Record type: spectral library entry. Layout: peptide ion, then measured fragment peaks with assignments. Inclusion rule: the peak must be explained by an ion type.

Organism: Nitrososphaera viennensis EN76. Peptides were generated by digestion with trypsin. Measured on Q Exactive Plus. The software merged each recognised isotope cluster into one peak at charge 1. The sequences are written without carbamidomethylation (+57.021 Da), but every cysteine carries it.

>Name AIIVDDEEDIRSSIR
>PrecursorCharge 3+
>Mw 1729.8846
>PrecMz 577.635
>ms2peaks
157.134 | 100 <a2>
175.119 | 14 <y1>
185.129 | 44 <b2>
185.165 | 18 <internal IV-CO>
199.181 | 12 <internal II-CO>
213.161 | 5 <internal IV>
227.175 | 4 <internal II>
298.213 | 13 <b3>
731.452 | 25 <y6>
1104.562 | 20 <y9>
1219.589 | 21 <y10>
1334.615 | 56 <y11>
1433.687 | 70 <y12>
1546.771 | 82 <y13>
//
Certainty: near certain